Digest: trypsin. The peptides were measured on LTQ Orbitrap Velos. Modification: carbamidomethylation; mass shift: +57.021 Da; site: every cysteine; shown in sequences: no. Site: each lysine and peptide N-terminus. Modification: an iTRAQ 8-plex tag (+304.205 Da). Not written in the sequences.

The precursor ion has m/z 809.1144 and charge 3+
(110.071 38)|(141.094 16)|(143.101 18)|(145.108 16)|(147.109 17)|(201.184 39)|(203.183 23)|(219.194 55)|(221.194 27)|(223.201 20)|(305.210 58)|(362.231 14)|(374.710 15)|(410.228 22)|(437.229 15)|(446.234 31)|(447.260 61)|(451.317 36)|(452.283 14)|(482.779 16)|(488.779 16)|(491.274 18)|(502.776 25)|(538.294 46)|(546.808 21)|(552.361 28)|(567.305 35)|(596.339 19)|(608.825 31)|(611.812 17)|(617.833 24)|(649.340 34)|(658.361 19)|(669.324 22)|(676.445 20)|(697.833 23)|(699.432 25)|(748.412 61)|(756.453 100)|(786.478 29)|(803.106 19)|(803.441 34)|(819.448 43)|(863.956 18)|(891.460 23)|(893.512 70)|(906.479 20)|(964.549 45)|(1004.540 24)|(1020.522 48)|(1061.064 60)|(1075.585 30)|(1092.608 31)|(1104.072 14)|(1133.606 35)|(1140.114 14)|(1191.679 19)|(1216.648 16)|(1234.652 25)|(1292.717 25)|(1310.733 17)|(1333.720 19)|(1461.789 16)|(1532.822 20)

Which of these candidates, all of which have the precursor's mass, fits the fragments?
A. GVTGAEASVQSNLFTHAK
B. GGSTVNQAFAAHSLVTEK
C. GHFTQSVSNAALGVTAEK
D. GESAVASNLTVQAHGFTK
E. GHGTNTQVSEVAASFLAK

The peptide is GESAVASNLTVQAHGFTK (D). Matched ions (b and y): 3 for A, 3 for B, 2 for C, 26 for D and 2 for E.

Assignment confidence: 0.99
Fragment annotation: y1 (451.32), y2 (552.36), y3 (699.43), y4 (756.45), y5 (893.51), y5 2+ (447.26), y6 (964.55), y6 2+ (482.78), y7 (1092.61), y7 2+ (546.81), y8 (1191.68), y8 2+ (596.34), y9 (1292.72), b1 (362.23), b2 (491.27), b4 (649.34), b5 (748.41), b6 (819.45), b7 (906.48), b8 (1020.52), b9 (1133.61), b10 (1234.65), b11 (1333.72), b12 (1461.79), b13 (1532.82), b15 2+ (863.96), y7-NH3 (1075.59), y7-NH3 2+ (538.29), b10-H2O (1216.65), parent-H2O 3+ (803.11), parent-NH3 3+ (803.44), imm. H (110.07), cleaved tag (305.21)